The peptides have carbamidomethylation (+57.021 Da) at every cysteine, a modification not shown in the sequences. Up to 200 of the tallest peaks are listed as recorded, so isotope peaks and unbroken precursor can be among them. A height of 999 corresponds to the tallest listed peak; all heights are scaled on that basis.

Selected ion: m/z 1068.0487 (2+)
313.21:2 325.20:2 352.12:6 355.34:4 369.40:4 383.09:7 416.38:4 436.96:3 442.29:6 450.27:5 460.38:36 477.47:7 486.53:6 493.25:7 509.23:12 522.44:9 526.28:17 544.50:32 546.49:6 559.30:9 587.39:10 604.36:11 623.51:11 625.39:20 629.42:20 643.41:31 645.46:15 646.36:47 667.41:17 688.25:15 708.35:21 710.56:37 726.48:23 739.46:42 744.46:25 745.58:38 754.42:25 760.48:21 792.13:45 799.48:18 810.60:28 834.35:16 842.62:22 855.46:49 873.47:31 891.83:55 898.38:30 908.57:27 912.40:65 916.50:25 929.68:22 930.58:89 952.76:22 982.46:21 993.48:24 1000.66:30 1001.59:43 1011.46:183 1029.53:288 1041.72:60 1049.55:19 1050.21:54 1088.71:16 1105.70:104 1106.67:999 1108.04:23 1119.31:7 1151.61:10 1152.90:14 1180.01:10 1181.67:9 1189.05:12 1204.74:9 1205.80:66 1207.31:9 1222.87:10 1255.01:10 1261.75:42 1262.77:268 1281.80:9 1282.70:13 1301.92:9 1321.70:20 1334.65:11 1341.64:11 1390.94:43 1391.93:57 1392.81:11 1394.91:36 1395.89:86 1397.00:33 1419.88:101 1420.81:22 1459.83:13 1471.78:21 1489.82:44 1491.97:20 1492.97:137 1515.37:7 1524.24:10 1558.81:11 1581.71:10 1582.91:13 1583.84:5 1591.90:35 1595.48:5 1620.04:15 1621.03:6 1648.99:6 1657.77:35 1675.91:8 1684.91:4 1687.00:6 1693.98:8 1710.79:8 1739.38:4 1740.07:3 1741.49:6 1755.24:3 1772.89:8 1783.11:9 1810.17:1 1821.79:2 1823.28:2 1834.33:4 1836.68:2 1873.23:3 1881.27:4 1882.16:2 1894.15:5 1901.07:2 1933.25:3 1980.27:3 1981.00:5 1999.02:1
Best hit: EITEAVTEGVPTYVSVFAGR(+10.01)
Estimated probability: 0.99
Alternative assignments: n/a
Monoisotopic mass: 2134.0822 Da; Share of listed intensity explained: 55%; Protein: Transaldolase (NWMN_1672, A0A0H3K955); Protein's organism: Staphylococcus aureus; Precursor neutral mass: 2134.083 Da; Residues whose order the peaks leave open: E1-A5, P11-T12, S15-V16, F17-R20
Fragment ions: 460.38: y4, 544.50: b5, 629.42: y6-NH3, 643.41: b6, 646.36: y6, 726.48: b7-H2O, 744.46: b7, 745.58: y7, 855.46: b8-H2O, 873.47: b8, 908.57: y8, 930.58: b9, 1001.59: a10, 1029.53: b10, 1106.67: y10, 1205.80: y11, 1262.77: y12, 1390.94: b13, 1391.93: y13, 1392.81: y13 iso1, 1471.78: b14-H2O, 1489.82: b14, 1492.97: y14, 1591.90: y15

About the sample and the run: The sample was taken from Staphylococcus aureus subsp. aureus str. Newman. Conditions of this sample: strain: Newman; material: cells; medium: chemically defined medium without methionine; treatment: methionine addition after methionine deprivation; dose: 10 mM methionine. Digested with trypsin. Low-resolution MS/MS; allow 0.5 m/z on fragment masses.